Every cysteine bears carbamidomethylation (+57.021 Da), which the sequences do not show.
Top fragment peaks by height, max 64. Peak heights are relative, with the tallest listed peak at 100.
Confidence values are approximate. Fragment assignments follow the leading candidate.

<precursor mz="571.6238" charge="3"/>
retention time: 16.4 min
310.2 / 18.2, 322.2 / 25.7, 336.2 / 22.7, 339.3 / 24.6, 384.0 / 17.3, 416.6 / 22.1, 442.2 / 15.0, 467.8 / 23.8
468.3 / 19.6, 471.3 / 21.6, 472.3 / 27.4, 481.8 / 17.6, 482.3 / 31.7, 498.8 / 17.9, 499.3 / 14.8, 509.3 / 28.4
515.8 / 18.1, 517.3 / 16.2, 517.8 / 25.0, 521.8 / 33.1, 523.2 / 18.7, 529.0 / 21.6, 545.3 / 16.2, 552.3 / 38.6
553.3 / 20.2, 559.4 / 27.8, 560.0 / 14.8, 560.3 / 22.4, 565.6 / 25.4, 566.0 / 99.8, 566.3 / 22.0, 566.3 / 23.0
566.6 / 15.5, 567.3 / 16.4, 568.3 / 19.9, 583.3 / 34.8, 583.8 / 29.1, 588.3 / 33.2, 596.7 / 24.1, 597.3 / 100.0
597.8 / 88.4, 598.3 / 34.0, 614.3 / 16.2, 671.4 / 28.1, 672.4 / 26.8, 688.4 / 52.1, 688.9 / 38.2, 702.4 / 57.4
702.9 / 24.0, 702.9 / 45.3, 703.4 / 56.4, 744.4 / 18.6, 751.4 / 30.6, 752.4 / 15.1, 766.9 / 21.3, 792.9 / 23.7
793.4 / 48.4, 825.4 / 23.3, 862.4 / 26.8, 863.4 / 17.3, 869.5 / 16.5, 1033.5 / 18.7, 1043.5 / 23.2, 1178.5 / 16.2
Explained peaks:
y2 +KY: 310.2
y6: 751.4
y9^2 +PGH: 521.8
y13^2: 744.4
y14^2 +P: 792.9
b4: 471.3
b6 +VT: 671.4
b6^2: 336.2
b8 +PG: 825.4
b9^2 +H: 481.8
b10 +A: 1033.5
b10^2: 517.3
b11^2 +C: 597.3
b13^2 +PI: 702.4
b3-H2O: 322.2
b5-H2O: 552.3
b11-H2O^2: 588.3
prec-H2O^3: 566.0
y6 M+1: 752.4
Assignment: KPNMVTPGHACPIKY - 99%
Bonds covered: 9 of 14
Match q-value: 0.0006
Taxon: Homo sapiens
Observed mass: 1711.850 Da
Residues whose order the peaks leave open: N3-M4, V5-T6, P7-G8, P12-I13, K14-Y15

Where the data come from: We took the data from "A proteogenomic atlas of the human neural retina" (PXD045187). Species: Homo sapiens. Conditions of this sample: material: neural retina; clinical group: healthy (no visual impairment). The peptides come from proteins digested with chymotrypsin. Instrument of acquisition: timsTOF Pro 2. MS2 resolution: low (0.5 m/z tolerance).